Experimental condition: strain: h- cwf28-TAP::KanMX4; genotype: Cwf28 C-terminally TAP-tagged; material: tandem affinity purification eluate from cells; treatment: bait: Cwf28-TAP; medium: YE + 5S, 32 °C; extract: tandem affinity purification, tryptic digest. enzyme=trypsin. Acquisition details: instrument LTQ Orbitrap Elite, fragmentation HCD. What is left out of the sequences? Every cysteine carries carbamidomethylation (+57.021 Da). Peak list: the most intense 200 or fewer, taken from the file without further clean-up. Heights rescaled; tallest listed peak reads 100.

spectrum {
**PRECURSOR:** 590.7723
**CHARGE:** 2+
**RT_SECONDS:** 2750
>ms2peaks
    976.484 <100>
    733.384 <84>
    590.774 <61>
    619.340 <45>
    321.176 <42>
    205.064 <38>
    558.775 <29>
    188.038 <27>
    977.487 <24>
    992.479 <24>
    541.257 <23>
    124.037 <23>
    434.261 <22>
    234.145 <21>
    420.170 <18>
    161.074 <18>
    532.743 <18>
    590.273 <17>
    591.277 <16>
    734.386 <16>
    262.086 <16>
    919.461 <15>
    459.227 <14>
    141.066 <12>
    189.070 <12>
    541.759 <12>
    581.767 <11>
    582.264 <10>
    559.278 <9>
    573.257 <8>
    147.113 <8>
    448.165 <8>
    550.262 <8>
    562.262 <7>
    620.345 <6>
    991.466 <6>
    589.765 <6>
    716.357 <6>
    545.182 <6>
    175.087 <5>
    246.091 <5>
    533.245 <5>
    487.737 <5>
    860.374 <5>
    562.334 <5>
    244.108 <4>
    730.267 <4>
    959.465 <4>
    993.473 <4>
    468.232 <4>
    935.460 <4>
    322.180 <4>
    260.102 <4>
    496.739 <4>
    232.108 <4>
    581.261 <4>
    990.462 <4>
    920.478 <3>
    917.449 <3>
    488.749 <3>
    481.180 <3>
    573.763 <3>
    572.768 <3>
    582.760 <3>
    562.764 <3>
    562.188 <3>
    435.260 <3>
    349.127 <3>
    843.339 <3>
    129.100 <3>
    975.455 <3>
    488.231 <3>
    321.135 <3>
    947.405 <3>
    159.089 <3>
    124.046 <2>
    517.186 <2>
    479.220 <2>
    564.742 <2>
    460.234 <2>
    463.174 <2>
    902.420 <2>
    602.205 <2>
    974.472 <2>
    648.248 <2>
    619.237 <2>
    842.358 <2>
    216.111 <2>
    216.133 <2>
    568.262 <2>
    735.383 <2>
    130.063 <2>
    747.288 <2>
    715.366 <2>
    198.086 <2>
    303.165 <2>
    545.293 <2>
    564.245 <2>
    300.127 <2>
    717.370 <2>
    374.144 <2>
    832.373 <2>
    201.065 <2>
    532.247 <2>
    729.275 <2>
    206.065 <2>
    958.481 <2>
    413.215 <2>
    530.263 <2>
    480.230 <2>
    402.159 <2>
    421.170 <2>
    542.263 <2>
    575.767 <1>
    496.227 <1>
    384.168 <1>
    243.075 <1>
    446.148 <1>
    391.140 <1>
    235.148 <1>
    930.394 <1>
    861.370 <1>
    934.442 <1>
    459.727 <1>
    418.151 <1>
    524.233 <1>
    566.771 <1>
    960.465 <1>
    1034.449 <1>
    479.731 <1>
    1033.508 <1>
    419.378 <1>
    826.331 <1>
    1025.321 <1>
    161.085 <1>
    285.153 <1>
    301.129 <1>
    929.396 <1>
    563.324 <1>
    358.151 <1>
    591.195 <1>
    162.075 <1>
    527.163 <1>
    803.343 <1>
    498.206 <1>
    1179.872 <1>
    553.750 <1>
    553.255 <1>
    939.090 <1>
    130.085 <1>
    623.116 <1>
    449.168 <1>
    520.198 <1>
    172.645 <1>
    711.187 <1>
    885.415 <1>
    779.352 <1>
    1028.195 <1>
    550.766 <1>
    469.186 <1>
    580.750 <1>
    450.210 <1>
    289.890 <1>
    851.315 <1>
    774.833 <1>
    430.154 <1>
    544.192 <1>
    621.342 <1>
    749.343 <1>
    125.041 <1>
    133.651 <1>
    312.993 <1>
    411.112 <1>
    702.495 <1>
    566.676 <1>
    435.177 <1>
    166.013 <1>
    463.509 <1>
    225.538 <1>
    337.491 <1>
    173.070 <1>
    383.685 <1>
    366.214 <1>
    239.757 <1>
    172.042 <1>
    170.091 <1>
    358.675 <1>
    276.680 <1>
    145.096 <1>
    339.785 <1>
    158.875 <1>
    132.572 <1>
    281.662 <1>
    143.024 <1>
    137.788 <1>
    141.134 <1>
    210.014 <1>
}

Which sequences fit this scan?
1. GM(ox)GWNGQLSSK (prob. 99%)

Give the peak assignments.
147.113: y1 | 234.145: y2 | 321.176: y3 | 434.261: y4 | 281.662: y5++ | 619.340: y6 | 733.384: y7 | 919.461: y8 | 976.484: y9 | 488.749: y9++ | 562.262: y10++ | 205.064: b2 | 262.086: b3 | 448.165: b4 | 747.288: b7 | 860.374: b8 | 947.405: b9 | 130.085: y1-NH3 | 216.133: y2-H2O | 303.165: y3-H2O | 545.293: y5-NH3 | 716.357: y7-NH3 | 958.481: y9-H2O | 959.465: y9-NH3 | 480.230: y9-NH3++ | 530.263: y10-CH4SO++ | 553.255: y10-H2O++ | 553.750: y10-NH3++ | 141.066: b2-CH4SO | 198.086: b3-CH4SO | 384.168: b4-CH4SO | 430.154: b4-H2O | 498.206: b5-CH4SO | 544.192: b5-H2O | 545.182: b5-NH3 | 602.205: b6-NH3 | 729.275: b7-H2O | 730.267: b7-NH3 | 842.358: b8-H2O | 843.339: b8-NH3 | 929.396: b9-H2O | 420.170: a4 | 832.373: a8 | 558.775: prec-CH4SO++ | 581.767: prec-H2O++ | 590.774: prec++ | 216.111: GW-CO internal | 244.108: GW internal | 301.129: WN internal | 358.151: GWN internal | 391.140: M(ox)GW internal | 413.215: NGQL internal | 159.089: imm W | 206.065: b2 iso1 | 235.148: y2 iso1 | 322.180: y3 iso1 | 421.170: a4 iso1 | 435.260: y4 iso1 | 449.168: b4 iso1 | 559.278: prec-CH4SO++ iso1 | 562.764: y10++ iso1 | 582.264: prec-H2O++ iso1 | 582.760: prec-H2O++ iso2 | 591.277: prec++ iso1 | 620.345: y6 iso1 | 734.386: y7 iso1 | 735.383: y7 iso2 | 861.370: b8 iso1 | 930.394: b9-H2O iso1 | 960.465: y9-NH3 iso1 | 977.487: y9 iso1

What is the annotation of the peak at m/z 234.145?
m/z 234.145 = y2; the last 2 residues (SK), charge 1+.

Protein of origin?
Pre-mRNA-splicing factor cwf28 (cwf28, O43031), residues 203 to 213.

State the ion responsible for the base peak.
m/z 976.484 = y9; the last 9 residues (GWNGQLSSK), charge 1+.